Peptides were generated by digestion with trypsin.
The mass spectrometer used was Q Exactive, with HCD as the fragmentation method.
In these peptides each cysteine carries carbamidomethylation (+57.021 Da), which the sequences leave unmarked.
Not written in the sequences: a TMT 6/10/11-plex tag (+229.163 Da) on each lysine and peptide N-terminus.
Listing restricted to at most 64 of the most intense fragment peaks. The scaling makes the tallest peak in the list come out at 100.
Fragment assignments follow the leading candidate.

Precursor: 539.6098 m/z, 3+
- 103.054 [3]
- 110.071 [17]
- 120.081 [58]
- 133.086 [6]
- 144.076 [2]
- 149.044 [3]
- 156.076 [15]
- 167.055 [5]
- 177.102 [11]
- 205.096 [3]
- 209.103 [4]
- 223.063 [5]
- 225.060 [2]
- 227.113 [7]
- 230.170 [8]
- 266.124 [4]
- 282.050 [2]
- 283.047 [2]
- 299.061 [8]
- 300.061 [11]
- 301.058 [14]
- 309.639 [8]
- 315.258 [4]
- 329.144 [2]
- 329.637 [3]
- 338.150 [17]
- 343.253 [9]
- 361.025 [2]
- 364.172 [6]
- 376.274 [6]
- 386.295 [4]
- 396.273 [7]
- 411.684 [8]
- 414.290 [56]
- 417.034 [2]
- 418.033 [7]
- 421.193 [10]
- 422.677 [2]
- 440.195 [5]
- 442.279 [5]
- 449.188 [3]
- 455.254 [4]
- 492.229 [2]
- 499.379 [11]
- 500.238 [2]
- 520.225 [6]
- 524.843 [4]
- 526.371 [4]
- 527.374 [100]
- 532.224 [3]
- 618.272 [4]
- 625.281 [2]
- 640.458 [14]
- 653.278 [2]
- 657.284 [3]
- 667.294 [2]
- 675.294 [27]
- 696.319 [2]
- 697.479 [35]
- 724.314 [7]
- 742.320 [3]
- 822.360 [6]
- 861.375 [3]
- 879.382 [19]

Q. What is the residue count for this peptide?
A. 13 residues long.

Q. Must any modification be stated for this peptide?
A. Yes. On the peptide: phosphorylation on S8.

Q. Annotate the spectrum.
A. immonium H = 110.07; immonium F = 120.08; y1 = 156.08; int. GF-CO = 177.10; int. GF = 205.10; y2-H2O = 209.10; y2 = 227.11; whole tag = 230.17; int. GHA = 266.12; y6-H3PO4(2+) = 309.64; a1 = 315.26; y7-H3PO4(2+) = 338.15; b1 = 343.25; y3 = 364.17; a2 = 386.30; y8-H3PO4(2+) = 411.68; b2 = 414.29; y4 = 421.19; y9-H3PO4(2+) = 440.20; a3 = 499.38; b3 = 527.37; y5-NH3 = 532.22; y6-H3PO4 = 618.27; b4 = 640.46; y7-H3PO4 = 675.29; b5 = 697.48; y8-H3PO4 = 822.36; y9-H3PO4 = 879.38

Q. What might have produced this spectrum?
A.
1) IAIIGFGS[Phospho]QGHAH - near certain